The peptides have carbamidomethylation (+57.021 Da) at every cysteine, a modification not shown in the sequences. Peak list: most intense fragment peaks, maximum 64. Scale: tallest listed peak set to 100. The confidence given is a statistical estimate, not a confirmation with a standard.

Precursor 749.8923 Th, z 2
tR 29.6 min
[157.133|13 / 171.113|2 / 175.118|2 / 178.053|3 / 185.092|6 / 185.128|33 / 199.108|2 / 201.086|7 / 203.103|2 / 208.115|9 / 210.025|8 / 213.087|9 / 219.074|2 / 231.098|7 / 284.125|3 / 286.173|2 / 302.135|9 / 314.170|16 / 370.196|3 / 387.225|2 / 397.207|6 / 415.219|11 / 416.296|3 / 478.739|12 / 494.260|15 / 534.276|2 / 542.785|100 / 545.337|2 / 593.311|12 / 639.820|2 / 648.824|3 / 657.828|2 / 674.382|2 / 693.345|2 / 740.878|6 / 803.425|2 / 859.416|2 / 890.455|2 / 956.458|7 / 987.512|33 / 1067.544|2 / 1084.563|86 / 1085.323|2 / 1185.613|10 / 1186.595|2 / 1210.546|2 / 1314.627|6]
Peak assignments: 542.785 is y(9)²⁺; 1084.563 is y(9); 185.128 is b(2); 987.512 is y(8); 314.170 is b(3); 494.260 is y(8)²⁺; 157.133 is a(2); 593.311 is y(10)²⁺; 415.219 is b(4); 1185.613 is y(10); 302.135 is internal AET; 213.087 is internal ET-H2O; 231.098 is internal ET; 201.086 is internal AE; 397.207 is b(4)-H2O; 185.092 is internal PS; 740.878 is precursor-H2O²⁺; 648.824 is y(11)-H2O²⁺; 284.125 is internal AET-H2O; 416.296 is y(3); 890.455 is y(7); 693.345 is y(12)²⁺; 199.108 is internal TP; 286.173 is a(3); 534.276 is y(9)-NH3²⁺; 387.225 is a(4); 803.425 is y(6); 1067.544 is y(9)-NH3; 674.382 is y(5); 171.113 is internal TP-CO; 545.337 is y(4); 657.828 is y(11)²⁺; 203.103 is internal ET-CO
Assignment: LAETPPSEEELRK
Estimated confidence: 0.99
Alternative assignments: none
Mods: none
Monoisotopic mass: 1497.7675 Da
Precursor error: +1.7 ppm
Share of listed intensity explained: 87%
Bond coverage: 10 of 12
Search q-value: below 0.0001
Protein: Peptidase M16 (RAM_05840, A0A9R0U6M0)
Position in protein: 340-352
Protein's organism: Amycolatopsis mediterranei
Neutral mass: 1497.770 Da

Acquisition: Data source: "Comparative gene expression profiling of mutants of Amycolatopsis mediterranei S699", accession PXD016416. Taxon: Amycolatopsis mediterranei S699. Experimental condition: material: cells. Cleaved with trypsin. Run on Q Exactive.